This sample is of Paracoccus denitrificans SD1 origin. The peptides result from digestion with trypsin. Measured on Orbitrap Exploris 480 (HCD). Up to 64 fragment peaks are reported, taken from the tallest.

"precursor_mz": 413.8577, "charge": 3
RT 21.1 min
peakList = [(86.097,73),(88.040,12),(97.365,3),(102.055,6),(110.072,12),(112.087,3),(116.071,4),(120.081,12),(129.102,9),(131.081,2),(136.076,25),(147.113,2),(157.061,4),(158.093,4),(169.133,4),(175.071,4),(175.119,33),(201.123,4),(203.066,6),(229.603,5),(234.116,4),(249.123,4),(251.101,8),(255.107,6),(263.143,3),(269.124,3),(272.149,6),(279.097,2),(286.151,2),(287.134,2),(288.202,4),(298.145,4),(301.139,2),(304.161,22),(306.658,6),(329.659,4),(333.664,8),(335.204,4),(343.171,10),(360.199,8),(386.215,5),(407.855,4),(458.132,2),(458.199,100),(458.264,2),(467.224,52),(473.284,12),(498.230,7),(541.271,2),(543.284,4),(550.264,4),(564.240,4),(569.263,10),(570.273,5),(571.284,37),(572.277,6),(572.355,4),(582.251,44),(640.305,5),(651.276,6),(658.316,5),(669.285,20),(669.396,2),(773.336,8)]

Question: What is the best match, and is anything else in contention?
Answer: DRADLSDYER
Assignment confidence: 99%

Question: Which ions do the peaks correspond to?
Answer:
| m/z | ion |
|---|---|
| 86.097 | immonium L/I |
| 88.040 | a1 |
| 102.055 | immonium E |
| 112.087 | immonium R-NH3 |
| 136.076 | immonium Y |
| 158.093 | y1-NH3 |
| 175.071 | internal SD-CO |
| 175.119 | y1 |
| 201.123 | internal LS |
| 203.066 | internal SD |
| 229.603 | b4²⁺ |
| 234.116 | y3²⁺ |
| 251.101 | internal DY-CO |
| 255.107 | b2-NH3 |
| 279.097 | internal DY |
| 286.151 | y2-H2O |
| 287.134 | y2-NH3 |
| 304.161 | y2 |
| 329.659 | b6²⁺ |
| 343.171 | b3 |
| 407.855 | parent-H2O³⁺ |
| 458.199 | b4 |
| 467.224 | y3 |
| 543.284 | a5 |
| 564.240 | y4-H2O |
| 571.284 | b5 |
| 582.251 | y4 |
| 640.305 | b6-H2O |
| 651.276 | y5-H2O |
| 658.316 | b6 |
| 669.285 | y5 |
| 773.336 | b7 |

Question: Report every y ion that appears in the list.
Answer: y1, y2, y3, y4 and y5.